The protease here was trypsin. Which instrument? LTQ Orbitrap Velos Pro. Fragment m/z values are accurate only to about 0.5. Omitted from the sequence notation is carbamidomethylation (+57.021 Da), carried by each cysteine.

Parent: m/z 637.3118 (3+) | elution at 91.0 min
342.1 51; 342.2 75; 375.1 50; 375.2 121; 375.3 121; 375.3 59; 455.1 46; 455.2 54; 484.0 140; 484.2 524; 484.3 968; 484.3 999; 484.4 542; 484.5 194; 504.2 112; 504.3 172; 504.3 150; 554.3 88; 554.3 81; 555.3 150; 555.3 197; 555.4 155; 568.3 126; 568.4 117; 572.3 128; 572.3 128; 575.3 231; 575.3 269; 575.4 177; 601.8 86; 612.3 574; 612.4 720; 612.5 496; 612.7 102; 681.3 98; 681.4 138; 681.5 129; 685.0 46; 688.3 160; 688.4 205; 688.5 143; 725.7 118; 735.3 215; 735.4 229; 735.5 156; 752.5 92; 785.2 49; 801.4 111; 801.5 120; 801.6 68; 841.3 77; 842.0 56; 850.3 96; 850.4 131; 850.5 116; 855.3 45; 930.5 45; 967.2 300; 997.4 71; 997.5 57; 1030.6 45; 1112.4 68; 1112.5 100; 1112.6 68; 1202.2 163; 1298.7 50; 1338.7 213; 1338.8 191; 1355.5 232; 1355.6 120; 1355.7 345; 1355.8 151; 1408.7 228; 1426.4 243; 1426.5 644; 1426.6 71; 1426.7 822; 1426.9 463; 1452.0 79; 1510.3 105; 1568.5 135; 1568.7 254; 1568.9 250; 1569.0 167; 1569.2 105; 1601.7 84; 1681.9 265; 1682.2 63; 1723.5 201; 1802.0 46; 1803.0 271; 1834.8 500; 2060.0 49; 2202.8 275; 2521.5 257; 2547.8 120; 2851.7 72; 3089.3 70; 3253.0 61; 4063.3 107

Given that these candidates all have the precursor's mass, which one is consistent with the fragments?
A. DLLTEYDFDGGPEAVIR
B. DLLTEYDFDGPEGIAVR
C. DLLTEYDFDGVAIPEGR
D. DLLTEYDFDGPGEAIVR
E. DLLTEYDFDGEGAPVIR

E fits best. b and y ions matched in the spectrum: 11 for A, 11 for B, 11 for C, 11 for D and 17 for E.

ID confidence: 0.99
What each peak is: b3 342.2 | y4 484.3 | b5-H2O 554.3 | y5 555.3 | b5 572.3 | y6 612.4 | y13-H2O++ or y13-NH3++ 725.7 | b6 735.4 | y14++ 785.2 | y15++ 841.3 | b7 850.4 | b8 997.4 | b9 1112.5 | b11 1298.7 | y12 1338.7 | b12 1355.7 | b13-H2O 1408.7 | b13 1426.7 | y14 1568.7 | y15 1681.9